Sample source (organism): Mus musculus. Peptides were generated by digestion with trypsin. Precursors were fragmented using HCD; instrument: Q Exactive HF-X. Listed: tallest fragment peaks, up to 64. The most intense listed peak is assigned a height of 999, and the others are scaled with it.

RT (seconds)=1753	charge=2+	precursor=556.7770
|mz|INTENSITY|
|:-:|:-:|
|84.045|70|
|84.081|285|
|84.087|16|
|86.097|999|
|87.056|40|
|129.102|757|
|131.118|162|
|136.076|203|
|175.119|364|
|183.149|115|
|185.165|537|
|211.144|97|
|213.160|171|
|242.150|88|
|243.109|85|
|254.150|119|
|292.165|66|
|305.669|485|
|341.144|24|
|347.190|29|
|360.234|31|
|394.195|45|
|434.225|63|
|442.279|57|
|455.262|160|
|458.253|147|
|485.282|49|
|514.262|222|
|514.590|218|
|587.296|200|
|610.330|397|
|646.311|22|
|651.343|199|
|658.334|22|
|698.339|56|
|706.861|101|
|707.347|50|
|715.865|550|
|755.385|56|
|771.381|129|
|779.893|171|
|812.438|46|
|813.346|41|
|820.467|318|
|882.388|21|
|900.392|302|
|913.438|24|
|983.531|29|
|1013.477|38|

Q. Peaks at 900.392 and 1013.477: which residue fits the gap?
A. Here the gap is 113.085, a match for leucine or isoleucine (L/I) with its residue mass of 113.084.

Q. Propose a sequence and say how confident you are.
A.
1. VLSDTYSAEK (99%)

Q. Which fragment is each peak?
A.
* 86.097 = L/I immonium
* 129.102 = y1-H2O+
* 185.165 = a2+
* 900.392 = y8+
* 84.081 = K-NH3 immonium
* 136.076 = Y immonium
* 213.160 = b2+
* 84.045 = E-H2O immonium
* 434.225 = y4+
* 698.339 = y6+
* 1013.477 = y9+
* 347.190 = y3+
* 882.388 = y8-H2O+

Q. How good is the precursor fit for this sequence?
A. The calculated value is m/z 556.7771, and the resulting error is -0.2 ppm.

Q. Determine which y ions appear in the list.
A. y3, y4, y6, y8 and y9.

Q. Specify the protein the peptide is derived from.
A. HAUS augmin-like complex subunit 4 (Haus4, Q8BFT2), residues 286 to 295.

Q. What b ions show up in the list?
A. b2.